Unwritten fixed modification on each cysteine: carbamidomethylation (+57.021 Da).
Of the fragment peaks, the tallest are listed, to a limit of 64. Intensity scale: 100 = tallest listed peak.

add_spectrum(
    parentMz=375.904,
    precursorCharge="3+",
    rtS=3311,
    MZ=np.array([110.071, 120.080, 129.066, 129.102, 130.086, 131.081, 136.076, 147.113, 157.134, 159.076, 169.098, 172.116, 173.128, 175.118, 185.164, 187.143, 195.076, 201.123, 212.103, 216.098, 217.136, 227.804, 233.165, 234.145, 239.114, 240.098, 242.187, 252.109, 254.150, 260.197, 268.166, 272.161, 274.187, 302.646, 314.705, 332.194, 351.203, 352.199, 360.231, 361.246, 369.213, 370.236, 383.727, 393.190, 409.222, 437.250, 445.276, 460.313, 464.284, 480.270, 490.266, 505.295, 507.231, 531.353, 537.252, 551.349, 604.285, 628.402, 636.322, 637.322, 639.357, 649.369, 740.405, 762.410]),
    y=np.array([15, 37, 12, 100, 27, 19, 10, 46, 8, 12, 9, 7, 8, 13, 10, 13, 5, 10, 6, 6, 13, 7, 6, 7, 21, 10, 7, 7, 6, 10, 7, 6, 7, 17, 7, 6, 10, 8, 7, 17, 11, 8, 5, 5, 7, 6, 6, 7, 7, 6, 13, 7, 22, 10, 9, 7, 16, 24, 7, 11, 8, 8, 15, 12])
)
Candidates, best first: {"QQIKPAVTIK": "99%"}
PTMs: none
Elemental formula: C51H92N14O14
Share of listed intensity explained: 40%
Bond coverage: 6 of 9
Protein: COMM domain-containing protein 2 (Commd2, Q8BXC6)
Residues: 142-151
Neutral mass: 1124.690 Da
Residues the ladder does not order: Q1-K4
Peak labels: {"129.102": "y1-H2O", "130.086": "y1-NH3", "147.113": "y1", "239.114": "b2-H2O", "240.098": "b2-NH3", "242.187": "y2-H2O", "260.197": "y2", "268.166": "PAV internal", "314.705": "y6++", "352.199": "b3-H2O", "361.246": "y3", "369.213": "PAVT internal", "460.313": "y4", "531.353": "y5", "628.402": "y6", "649.369": "b6-NH3"}
Likely also present: ISALTGHLANK (3+, m/z 375.55): b2 201.123, b3 272.161, y3 332.194, y4 445.276, y6 639.357, y7 740.405

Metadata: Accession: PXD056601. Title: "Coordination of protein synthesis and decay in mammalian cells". Sample source (organism): Mus musculus. Protease used: trypsin. For these measurements the instrument was Orbitrap Exploris 480 and fragmentation was done by HCD.